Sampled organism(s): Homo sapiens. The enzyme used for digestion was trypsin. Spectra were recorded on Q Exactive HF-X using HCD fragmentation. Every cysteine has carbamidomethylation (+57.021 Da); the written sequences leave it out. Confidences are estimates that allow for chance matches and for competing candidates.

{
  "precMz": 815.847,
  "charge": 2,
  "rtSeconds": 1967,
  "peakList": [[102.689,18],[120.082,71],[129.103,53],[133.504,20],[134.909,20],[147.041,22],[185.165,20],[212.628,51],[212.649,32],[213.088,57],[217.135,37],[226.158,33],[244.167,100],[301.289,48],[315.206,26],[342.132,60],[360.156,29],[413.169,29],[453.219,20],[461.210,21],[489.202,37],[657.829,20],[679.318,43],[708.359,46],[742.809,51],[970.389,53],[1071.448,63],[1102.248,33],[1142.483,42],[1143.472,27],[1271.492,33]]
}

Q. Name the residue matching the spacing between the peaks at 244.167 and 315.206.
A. That is a gap of 71.039, so it matches alanine (A) (residue mass 71.037).

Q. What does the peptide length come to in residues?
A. The peptide has 14 residues.

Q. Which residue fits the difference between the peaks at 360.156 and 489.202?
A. It works out to 129.046, which fits glutamate (E) (residue mass 129.043).

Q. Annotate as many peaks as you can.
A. 244.167 = y2; 120.082 = immonium F; 1071.448 = y9; 342.132 = internal PDE; 213.088 = internal PD; 129.103 = y1-H2O; 970.389 = y8; 679.318 = y6; 1142.483 = y10; 489.202 = b4; 217.135 = a2; 226.158 = y2-H2O; 360.156 = b3; 413.169 = internal PDEA; 315.206 = y3

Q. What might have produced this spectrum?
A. FPDEATCMGFCAPK
ID confidence: 99%

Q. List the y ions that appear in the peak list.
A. y2, y3, y6, y8, y9 and y10.

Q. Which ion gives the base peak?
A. The peak at m/z 244.167 comes from y2, that is, the last 2 residues (PK), charge 1+.